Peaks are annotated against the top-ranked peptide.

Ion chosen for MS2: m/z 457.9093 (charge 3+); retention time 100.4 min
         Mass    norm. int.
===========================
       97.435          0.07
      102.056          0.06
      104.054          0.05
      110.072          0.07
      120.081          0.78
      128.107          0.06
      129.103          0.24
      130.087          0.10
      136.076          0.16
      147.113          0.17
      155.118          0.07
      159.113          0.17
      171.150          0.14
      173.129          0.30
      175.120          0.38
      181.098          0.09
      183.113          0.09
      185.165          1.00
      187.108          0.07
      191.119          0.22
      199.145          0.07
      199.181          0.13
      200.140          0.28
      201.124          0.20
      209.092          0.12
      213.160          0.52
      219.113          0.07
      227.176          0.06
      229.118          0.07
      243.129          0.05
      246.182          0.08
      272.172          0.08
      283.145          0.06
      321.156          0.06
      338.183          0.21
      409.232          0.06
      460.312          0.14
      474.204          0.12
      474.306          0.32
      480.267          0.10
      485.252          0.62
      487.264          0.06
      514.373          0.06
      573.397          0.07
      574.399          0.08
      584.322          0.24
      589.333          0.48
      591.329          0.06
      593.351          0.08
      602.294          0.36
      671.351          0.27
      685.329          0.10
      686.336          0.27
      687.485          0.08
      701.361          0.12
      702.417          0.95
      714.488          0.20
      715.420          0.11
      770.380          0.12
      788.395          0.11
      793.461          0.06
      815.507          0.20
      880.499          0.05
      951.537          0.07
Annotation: [(175.120, "y1 +R"), (338.183, "y2 +Y"), (485.252, "y3 +F"), (243.129, "y3 2+"), (584.322, "y4 +V"), (671.351, "y5 +S"), (487.264, "b5"), (602.294, "b6 +D"), (701.361, "b7 +V"), (788.395, "b8 +S"), (321.156, "y2-NH3"), (770.380, "b8-H2O"), (120.081, "imm F"), (136.076, "imm Y")]
Sequences that fit:
* KPGGFDVSVFYR, 0.99
Elemental formula: C65H94N16O17; Precursor error: +5.7 ppm; Explained intensity: 30%; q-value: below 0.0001; Protein match: X-ray repair cross-complementing protein 6 (Xrcc6, P23475); Position in protein: 205-216; Protein's organism: Mus musculus; Observed mass: 1370.706 Da; Residues whose order the peaks leave open: K1-F5

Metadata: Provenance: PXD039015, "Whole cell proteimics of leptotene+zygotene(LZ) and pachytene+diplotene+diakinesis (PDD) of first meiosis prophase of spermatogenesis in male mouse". Sampled organism(s): Mus musculus. FACS-sorted germ cells lysed in 5% SDS, reduced, alkylated, trypsin digested on S-Trap, StageTip desalted; nanoLC C18 120-min gradient, Q Exactive Plus data-dependent HCD top15, label-free quantification. The peptides result from digestion with trypsin. Fragment spectra were generated by HCD and measured on Q Exactive Plus.